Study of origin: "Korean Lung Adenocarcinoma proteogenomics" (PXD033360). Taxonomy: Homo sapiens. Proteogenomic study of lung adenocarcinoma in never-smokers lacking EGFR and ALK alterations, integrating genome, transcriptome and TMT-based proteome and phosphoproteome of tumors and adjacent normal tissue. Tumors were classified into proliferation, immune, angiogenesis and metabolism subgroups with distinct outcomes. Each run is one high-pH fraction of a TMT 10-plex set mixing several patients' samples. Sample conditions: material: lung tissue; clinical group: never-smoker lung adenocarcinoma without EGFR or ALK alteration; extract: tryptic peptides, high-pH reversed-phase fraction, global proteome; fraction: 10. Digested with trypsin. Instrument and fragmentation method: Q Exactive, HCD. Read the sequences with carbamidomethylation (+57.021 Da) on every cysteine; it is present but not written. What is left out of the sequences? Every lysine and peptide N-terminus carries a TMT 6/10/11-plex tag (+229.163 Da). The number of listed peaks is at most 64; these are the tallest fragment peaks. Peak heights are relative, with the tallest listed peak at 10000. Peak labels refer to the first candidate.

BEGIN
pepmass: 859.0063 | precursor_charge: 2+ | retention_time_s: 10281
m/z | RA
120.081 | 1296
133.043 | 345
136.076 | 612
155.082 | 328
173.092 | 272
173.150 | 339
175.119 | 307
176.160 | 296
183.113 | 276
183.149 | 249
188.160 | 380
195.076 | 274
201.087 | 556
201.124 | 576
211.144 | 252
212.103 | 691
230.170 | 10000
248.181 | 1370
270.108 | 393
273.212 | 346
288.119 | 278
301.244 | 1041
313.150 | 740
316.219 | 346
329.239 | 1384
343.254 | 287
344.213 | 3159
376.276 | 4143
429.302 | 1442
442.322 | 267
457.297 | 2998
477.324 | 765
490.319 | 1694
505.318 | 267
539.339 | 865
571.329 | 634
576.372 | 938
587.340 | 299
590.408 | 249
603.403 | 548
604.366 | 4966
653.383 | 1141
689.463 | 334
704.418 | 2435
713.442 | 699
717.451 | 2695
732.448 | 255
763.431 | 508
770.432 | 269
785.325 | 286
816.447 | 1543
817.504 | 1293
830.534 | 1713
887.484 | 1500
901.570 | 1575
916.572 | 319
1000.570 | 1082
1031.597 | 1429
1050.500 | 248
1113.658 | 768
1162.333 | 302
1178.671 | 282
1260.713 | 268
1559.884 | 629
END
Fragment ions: y1 +K = 376.276; y2 +Y = 539.339; y3 +N = 653.383; y4 +Y = 816.447; y5 +A = 887.484; y6 +L = 1000.570; y7 +I = 1113.658; y8 +F = 1260.713; b1 +N = 344.213; b2 +L = 457.297; b3 +F = 604.366; b4 +I = 717.451; b5 +L = 830.534; b6 +A = 901.570; b8 +YN = 1178.671; b3-NH3 = 587.340; a1 = 316.219; a2 = 429.302; a3 = 576.372; immonium F = 120.081; immonium Y = 136.076; cleaved tag = 230.170
Candidate: NLFILAYNYK (99%)
Theoretical neutral mass: 1716.0016 Da
Matched intensity: 64%
Bond coverage: 9 of 9
Protein: Fatty acid CoA ligase Acsl3 (ACSL3, O95573)
Residues: 407-416
Species: Homo sapiens
Measured neutral mass: 1715.998 Da